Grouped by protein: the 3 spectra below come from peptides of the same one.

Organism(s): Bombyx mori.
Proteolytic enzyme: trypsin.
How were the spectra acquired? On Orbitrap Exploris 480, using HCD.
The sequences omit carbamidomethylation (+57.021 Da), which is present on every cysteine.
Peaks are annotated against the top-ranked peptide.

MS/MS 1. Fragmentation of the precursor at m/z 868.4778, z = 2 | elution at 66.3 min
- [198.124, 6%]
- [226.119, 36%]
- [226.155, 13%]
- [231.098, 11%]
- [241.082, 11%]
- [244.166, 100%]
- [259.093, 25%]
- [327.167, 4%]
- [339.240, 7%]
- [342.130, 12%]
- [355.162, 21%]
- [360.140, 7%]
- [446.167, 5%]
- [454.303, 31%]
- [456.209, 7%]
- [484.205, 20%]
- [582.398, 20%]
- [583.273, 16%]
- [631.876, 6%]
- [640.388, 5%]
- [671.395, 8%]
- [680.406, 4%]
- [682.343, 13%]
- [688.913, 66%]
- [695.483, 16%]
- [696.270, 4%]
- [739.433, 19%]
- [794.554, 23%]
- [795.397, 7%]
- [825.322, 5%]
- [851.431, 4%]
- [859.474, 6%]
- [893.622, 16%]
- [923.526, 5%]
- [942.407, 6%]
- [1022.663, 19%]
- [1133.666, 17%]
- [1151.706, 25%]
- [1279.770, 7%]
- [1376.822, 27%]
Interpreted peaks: 198.124 internal PQ-CO | 226.119 internal PQ | 226.155 y2-H2O | 231.098 a2 | 241.082 b2-H2O | 244.166 y2 | 259.093 b2 | 327.167 internal TPQ | 339.240 y3-H2O | 342.130 b3-H2O | 355.162 internal PQE | 360.140 b3 | 454.303 y4 | 456.209 internal ETPQ | 484.205 internal PQEE | 582.398 y5 | 583.273 internal PQEEV | 631.876 y11-NH3²⁺ | 640.388 y11²⁺ | 680.406 y12-NH3²⁺ | 682.343 internal PQEEVV | 688.913 y12²⁺ | 695.483 y6 | 739.433 y13²⁺ | 794.554 y7 | 825.322 b7-H2O | 859.474 parent-H2O²⁺ | 893.622 y8 | 942.407 b8 | 1022.663 y9 | 1151.706 y10 | 1279.770 y11 | 1376.822 y12
Putative peptide: EETPQEEVVLKPIPK
Certainty: 0.99
Other contenders: n/a

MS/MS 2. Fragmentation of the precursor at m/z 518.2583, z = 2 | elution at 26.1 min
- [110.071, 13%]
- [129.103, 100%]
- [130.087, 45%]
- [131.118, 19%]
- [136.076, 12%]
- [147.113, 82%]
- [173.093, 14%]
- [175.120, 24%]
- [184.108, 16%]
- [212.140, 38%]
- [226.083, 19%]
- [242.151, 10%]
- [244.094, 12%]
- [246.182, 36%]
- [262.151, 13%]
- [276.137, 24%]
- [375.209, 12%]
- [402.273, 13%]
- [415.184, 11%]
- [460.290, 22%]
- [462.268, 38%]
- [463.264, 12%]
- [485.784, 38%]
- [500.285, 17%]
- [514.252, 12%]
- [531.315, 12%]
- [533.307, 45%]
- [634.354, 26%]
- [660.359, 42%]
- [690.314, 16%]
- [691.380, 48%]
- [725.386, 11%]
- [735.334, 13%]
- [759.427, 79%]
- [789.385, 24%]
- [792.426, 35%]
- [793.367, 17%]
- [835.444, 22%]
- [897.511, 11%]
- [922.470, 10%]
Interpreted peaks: 175.120 y1 | 226.083 b2-H2O | 244.094 b2 | 262.151 y2 | 462.268 y4 | 533.307 y5 | 634.354 y6 | 691.380 y7 | 792.426 y8
Putative peptide: ENTGTASISR
Certainty: 0.99
Other contenders: n/a
Apparently also in the isolation window: M(ox)KVEEGVVK (2+), giving 147.113 y1 | 246.182 y2 | 276.137 b2 | 375.209 b3 | 402.273 y4 | 531.315 y5 | 660.359 y6 | 690.314 b6 | 759.427 y7 | 789.385 b7

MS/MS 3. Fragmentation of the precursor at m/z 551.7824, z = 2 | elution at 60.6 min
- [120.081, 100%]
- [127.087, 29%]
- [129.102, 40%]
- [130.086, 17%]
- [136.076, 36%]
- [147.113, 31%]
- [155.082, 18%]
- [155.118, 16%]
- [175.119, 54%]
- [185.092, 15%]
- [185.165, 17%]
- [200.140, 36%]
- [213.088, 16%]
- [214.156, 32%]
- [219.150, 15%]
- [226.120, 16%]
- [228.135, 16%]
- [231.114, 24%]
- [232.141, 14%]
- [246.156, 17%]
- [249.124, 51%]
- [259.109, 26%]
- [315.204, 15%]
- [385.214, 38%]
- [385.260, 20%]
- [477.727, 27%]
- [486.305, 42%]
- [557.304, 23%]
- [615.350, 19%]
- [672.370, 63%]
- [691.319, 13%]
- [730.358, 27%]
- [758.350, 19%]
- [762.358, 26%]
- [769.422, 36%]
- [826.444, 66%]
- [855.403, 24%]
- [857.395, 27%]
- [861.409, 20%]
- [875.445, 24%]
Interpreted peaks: 120.081 immonium F | 127.087 internal GP-CO | 155.082 internal GP | 175.119 y1 | 249.124 a2 | 259.109 b2-H2O | 385.214 y7²⁺ | 385.260 y3 | 486.305 y4 | 615.350 y5 | 672.370 y6 | 769.422 y7 | 826.444 y8
Putative peptide: EFGPGETPLR
Certainty: 0.99
Other contenders: n/a

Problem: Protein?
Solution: Titin-like protein (Bmtitin1, Q8T102).